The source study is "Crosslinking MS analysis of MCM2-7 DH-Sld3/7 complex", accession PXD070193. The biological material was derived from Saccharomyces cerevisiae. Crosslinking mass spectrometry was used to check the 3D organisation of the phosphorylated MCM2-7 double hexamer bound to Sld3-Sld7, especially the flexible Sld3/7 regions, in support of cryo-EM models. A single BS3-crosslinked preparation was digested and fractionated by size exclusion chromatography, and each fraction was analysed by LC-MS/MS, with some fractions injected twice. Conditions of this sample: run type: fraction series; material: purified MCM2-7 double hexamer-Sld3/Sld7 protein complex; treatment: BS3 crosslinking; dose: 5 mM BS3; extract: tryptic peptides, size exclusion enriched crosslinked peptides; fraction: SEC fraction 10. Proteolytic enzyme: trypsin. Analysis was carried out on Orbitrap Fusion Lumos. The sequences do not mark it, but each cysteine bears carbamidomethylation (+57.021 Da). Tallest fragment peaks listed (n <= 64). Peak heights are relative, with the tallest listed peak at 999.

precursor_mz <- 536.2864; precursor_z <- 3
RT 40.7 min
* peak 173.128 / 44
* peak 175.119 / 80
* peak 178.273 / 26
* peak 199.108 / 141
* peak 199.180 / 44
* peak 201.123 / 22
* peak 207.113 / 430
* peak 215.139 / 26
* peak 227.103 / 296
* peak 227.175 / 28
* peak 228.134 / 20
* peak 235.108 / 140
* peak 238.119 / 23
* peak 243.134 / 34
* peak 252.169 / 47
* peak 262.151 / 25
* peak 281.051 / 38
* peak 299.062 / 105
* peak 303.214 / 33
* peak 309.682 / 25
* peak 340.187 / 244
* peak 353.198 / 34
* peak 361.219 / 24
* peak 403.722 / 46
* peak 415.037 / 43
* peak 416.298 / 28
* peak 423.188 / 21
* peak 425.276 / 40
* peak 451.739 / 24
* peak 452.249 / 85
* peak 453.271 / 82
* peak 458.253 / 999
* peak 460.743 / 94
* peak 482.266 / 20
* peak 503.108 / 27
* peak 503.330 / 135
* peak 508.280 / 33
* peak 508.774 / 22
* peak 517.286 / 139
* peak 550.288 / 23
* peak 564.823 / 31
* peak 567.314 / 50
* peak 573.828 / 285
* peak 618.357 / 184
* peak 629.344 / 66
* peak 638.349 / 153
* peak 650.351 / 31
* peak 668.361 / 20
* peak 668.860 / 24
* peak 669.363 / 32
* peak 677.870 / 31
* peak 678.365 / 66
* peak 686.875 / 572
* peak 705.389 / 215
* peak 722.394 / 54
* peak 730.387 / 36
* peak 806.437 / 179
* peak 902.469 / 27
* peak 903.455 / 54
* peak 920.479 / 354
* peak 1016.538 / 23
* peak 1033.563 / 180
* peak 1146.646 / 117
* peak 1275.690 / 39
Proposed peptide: YAPELLNTSDSLKR 99%
Formula: C70H115N19O24
Calculated mass: 1605.8362 Da
Mass error: +0.7 ppm
Backbone bonds with an ion: 13 of 13
From protein: DNA replication licensing factor MCM6 (MCM6, P53091)
Organism: Saccharomyces cerevisiae
Order not fixed by the main ion series: none
Assigned peaks:
173.128: int SL-CO
175.119: y(1)
199.108: int PE-CO
199.180: int LL-CO
201.123: int SL
207.113: a(2)
215.139: int EL-CO
227.103: int PE
227.175: int LL
228.134: int LN
235.108: b(2)
243.134: int EL
252.169: y(4)++
303.214: y(2)
309.682: y(5)++
340.187: int PEL
353.198: y(6)++
403.722: y(7)++
416.298: y(3)
451.739: y(8)-H2O++
453.271: int PELL
458.253: y(12)+++
460.743: y(8)++
503.330: y(4)
508.280: y(9)-H2O++
508.774: y(9)-NH3++
517.286: y(9)++
564.823: y(10)-H2O++
567.314: int PELLN
573.828: y(10)++
618.357: y(5)
629.344: y(11)-H2O++
638.349: y(11)++
668.361: int PELLNT
669.363: b(6)-H2O
677.870: y(12)-H2O++
678.365: y(12)-NH3++
686.875: y(12)++
705.389: y(6)
722.394: y(13)++
806.437: y(7)
902.469: b(8)
903.455: y(8)-NH3
920.479: y(8)
1016.538: y(9)-NH3
1033.563: y(9)
1146.646: y(10)
1275.690: y(11)